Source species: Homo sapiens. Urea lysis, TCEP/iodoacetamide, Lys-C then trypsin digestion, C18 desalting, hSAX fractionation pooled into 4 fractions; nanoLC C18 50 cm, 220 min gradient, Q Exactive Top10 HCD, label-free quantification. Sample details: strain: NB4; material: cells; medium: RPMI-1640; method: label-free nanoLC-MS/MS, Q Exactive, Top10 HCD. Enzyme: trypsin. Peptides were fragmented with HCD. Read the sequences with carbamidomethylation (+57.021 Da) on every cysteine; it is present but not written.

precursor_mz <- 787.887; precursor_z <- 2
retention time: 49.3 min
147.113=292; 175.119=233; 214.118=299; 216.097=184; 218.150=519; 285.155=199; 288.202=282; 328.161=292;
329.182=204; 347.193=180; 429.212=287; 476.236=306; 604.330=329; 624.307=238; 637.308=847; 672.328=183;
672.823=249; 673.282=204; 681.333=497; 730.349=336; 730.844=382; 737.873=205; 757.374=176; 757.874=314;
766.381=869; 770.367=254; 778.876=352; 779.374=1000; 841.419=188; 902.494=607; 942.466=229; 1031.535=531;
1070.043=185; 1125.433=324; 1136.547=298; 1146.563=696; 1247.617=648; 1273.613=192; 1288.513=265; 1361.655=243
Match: [+43.0058]-GLNTDELGQKEEAK
Confidence in the match: confident
Runners-up: -
PTMs: carbamylation on the N-terminus; Formula: C64H107N19O27; Matched intensity: 61%; Protein: Spartin (SPART, Q8N0X7); Location: 30-43; Taxon: Homo sapiens; Observed mass: 1573.759 Da; Stretches of unproven order: L7-Q9
Fragment matches: 779.374 = precursor-NH3++, 1146.563 = y10, 1247.617 = y11, 902.494 = y8, 1031.535 = y9, 218.150 = y2, 681.333 = y12++, 778.876 = precursor-H2O++, 604.330 = y5, 476.236 = y4, 214.118 = b2, 328.161 = b3, 147.113 = y1, 429.212 = b4, 672.823 = y12-NH3++, 1361.655 = y12, 624.307 = y11++, 737.873 = y13++, 673.282 = b6, 329.182 = y3-H2O, 216.097 = internal NT, 672.328 = y12-H2O++, 347.193 = y3